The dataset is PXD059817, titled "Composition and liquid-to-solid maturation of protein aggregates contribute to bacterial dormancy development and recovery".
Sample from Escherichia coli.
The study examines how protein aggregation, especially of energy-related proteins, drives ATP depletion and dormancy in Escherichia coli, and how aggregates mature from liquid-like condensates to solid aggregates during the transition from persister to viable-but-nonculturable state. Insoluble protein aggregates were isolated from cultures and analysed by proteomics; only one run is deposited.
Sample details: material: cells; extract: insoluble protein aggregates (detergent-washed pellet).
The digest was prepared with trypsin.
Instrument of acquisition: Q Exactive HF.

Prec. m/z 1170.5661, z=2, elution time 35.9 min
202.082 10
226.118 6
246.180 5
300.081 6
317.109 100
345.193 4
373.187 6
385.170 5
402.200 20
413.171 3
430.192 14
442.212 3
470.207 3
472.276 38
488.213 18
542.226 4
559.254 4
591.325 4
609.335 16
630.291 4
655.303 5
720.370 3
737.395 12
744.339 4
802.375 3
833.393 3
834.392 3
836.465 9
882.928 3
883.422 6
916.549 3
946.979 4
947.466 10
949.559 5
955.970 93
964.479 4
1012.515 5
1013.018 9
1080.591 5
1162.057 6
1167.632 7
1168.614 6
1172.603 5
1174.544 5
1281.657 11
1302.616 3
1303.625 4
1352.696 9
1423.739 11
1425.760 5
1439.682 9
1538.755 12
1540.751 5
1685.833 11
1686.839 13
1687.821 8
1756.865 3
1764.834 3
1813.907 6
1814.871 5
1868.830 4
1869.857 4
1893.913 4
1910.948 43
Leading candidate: SNDIPGAFDAANSMLVQHPEVK, 0.99
Mods: none
Precursor error: -1.7 ppm
Explained intensity: 84%
Bonds covered: 18 of 21
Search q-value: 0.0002
Organism: Escherichia coli
Residues whose order the peaks leave open: S1-N2, P19-E20, V21-K22
Peak labels: b2 at 202.082, PGA internal at 226.118, y2 at 246.180, b3-NH3 at 300.081, b3 at 317.109, PGAF internal at 373.187, a4 at 402.200, b4-NH3 at 413.171, b4 at 430.192, y4 at 472.276, PGAFD internal at 488.213, PGAFDA internal at 559.254, y5-H2O at 591.325, y5 at 609.335, b7 at 655.303, y6-NH3 at 720.370, y6 at 737.395, b8 at 802.375, y7 at 836.465, y18-H2O 2+ at 946.979, y18-NH3 2+ at 947.466, y8 at 949.559, y18 2+ at 955.970, y19 2+ at 1012.515, y19 2+ M+1 at 1013.018, y9 at 1080.591, precursor-NH3 2+ at 1162.057, y10 at 1167.632, y11 at 1281.657, y12 at 1352.696, y13 at 1423.739, y14 at 1538.755, y15 at 1685.833, y15 M+1 at 1686.839, y16 at 1756.865, y17 at 1813.907, b18 at 1868.830, y18-NH3 at 1893.913, y18 at 1910.948